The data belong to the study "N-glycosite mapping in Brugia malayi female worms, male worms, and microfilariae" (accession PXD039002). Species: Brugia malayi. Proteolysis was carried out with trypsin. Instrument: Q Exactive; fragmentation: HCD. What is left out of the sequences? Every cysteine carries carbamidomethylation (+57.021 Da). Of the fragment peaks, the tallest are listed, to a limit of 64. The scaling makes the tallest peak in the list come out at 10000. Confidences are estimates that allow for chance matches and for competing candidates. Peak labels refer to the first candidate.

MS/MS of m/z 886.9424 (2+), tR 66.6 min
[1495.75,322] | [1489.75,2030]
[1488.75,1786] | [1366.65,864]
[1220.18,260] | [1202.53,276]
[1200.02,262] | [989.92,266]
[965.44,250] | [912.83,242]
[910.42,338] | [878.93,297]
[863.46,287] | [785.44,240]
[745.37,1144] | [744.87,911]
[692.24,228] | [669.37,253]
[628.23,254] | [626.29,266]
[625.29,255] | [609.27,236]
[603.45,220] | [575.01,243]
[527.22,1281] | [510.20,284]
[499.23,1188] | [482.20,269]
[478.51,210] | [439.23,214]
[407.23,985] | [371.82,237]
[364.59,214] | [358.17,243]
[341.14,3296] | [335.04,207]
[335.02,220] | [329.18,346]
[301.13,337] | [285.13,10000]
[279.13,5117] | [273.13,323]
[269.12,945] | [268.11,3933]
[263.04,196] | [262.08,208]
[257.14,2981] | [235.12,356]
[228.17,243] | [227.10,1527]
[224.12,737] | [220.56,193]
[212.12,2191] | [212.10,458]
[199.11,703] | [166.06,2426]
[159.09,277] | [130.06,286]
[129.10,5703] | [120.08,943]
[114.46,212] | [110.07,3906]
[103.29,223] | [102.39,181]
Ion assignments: y2+ +PY at 279.13; y3+ +K at 407.23; y8+ at 863.46; y13+ at 1488.75; y13++ at 744.87; b2+ +FH at 285.13; b7+ at 910.42; b12+ at 1366.65; b11-H2O++ at 625.29; a2+ at 257.14; int PE-CO at 199.11; int PE at 227.10; int VK at 228.17; int HP at 235.12; int NW-CO at 273.13; int NW at 301.13; int GTAV at 329.18; int PEN at 341.14; int QGTA at 358.17; int PENW at 527.22; int PENWV at 626.29; H immonium at 110.07; F immonium at 120.08; W immonium at 159.09; y13++ isotope at 745.37; y13+ isotope at 1489.75
Suggested sequence: FHPENWVQGTAVKPY - 0.35